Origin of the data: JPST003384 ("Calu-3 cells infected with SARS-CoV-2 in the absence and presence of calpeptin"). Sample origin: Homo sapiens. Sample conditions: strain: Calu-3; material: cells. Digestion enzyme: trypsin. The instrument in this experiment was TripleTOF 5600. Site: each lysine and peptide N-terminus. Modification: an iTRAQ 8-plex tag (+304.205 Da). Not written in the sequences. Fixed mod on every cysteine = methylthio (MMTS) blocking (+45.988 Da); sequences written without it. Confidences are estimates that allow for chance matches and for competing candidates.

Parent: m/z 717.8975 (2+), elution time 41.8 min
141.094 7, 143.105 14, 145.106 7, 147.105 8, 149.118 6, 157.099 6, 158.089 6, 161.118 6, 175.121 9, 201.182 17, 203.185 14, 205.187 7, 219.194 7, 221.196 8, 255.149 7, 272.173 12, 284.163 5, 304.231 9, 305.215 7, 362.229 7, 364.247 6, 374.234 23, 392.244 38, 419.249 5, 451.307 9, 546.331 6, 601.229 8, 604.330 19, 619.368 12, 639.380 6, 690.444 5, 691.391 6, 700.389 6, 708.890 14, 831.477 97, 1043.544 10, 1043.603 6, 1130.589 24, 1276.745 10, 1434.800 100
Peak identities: 175.121: y1 +R, 272.173: y2 +P, 831.477: y7, 1043.544: y9 +PD, 392.244: b1 +S, 604.330: b3 +PD, 255.149: y2-NH3, 364.247: a1, 708.890: prec-H2O^2, 1434.800: prec, 284.163: internal PVS, 305.215: intact tag
Proposed peptide: SPDPVSYIPR
How sure: highly likely, 90%
Lower-ranked matches: none found
PTMs: only the fixed ones
Elemental formula: C58[13C]7H103N16[15N]O19
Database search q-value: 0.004
Protein match: UDP-glucuronosyltransferase 1A6 (UGT1A6, P19224)
Residues: 185-194
Taxon: Homo sapiens
Observed mass: 1433.780 Da